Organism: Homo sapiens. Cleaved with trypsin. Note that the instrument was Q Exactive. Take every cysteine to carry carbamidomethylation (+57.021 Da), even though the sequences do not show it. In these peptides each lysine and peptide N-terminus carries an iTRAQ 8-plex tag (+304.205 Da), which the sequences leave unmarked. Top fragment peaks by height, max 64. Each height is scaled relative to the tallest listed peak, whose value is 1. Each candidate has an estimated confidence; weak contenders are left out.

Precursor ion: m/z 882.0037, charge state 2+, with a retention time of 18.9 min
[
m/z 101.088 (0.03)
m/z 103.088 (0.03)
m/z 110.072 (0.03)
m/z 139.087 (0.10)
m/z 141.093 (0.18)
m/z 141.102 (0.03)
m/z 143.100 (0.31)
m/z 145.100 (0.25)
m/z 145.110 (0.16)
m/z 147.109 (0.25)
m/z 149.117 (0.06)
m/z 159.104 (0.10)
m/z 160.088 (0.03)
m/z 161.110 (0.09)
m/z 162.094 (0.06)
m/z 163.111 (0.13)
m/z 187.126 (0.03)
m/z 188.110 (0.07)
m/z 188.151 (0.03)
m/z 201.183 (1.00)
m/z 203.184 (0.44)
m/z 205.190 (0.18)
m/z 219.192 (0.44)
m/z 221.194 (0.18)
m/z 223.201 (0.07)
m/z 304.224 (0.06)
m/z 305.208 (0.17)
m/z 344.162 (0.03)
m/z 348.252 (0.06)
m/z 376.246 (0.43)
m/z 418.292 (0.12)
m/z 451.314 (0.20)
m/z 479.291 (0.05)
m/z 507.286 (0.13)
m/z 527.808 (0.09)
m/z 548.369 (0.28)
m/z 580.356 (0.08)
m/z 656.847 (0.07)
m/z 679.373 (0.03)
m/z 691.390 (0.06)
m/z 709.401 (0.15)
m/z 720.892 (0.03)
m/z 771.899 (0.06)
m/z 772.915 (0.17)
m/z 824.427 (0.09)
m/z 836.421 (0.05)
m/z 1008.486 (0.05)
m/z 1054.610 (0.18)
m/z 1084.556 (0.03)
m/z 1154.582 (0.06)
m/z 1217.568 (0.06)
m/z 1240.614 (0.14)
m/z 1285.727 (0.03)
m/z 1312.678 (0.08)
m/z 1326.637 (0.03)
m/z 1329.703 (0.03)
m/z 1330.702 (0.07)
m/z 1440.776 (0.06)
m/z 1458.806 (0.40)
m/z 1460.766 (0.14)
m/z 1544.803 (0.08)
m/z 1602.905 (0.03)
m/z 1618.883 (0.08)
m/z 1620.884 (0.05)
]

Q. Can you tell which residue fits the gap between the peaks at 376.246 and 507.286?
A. Observed 131.040, residue mass 131.040, matched to methionine (M).

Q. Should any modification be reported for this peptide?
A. No, none.

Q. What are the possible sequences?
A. AMKDEEK [99%]

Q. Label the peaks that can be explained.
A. 451.314 = y1, 580.356 = y2, 709.401 = y3, 824.427 = y4, 376.246 = b1, 507.286 = b2, 1054.610 = b4, 527.808 = b4 2+, 656.847 = b6 2+, 691.390 = y3-H2O, 348.252 = a1, 479.291 = a2, 679.373 = MKD internal, 305.208 = tag ion

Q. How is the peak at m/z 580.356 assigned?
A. That's y2 at m/z 580.356, in other words the last 2 residues (EK), charge 1+.

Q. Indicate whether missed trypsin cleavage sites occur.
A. Yes, 1: after K3.